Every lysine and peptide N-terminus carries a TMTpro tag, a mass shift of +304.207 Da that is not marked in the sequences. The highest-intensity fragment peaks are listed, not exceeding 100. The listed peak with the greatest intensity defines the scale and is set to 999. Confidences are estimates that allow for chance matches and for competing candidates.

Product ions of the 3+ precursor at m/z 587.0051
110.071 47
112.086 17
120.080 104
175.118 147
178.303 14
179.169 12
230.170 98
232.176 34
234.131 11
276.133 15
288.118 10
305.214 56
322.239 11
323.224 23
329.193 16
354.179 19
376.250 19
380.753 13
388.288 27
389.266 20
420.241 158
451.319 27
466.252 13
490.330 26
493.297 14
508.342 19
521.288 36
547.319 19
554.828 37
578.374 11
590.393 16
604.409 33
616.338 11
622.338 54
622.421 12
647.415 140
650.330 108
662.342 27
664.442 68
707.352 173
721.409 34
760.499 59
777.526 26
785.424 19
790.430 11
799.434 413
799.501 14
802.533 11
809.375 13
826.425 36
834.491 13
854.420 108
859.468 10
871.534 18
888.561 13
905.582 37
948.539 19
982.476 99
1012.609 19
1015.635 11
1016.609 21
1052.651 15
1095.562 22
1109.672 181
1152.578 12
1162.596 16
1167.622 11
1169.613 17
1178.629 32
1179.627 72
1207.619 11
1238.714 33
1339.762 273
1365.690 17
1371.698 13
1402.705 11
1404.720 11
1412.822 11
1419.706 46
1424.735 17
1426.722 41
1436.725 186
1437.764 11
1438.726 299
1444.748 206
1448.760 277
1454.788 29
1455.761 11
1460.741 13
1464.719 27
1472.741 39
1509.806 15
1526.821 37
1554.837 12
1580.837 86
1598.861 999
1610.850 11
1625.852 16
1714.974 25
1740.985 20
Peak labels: y1 = 175.118, y3 = 664.442, y4 = 777.526, y4^2 = 389.266, y5 = 905.582, y6 = 1052.651, y7 = 1109.672, y8 = 1238.714, y9 = 1339.762, b1 = 420.241, b2 = 521.288, b3 = 650.330, b4 = 707.352, b5 = 854.420, b6 = 982.476, b7 = 1095.562, b8 = 1152.578, y2-NH3 = 590.393, y3-NH3 = 647.415, y4-NH3 = 760.499, y4-NH3^2 = 380.753, y5-NH3 = 888.561, a2 = 493.297, a3 = 622.338, a5 = 826.425, internal-TEG = 288.118, immonium R-NH3 = 112.086, immonium F = 120.080, cleaved tag = 305.214
Putative peptide: DTEGFQIGKR
P(correct): 99%
Monoisotopic mass: 1757.9921 Da | Mass error: +0.8 ppm | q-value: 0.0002 | Measured neutral mass: 1757.993 Da

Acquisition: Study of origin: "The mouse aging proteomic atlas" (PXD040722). The sample was taken from Mus musculus. Sample details: strain: C57BL/6J; genotype: wild type; mixed in run: ages 6, 15, 24 and 30 months. Protease for the digest: trypsin. Instrument for these spectra: Orbitrap Fusion Lumos.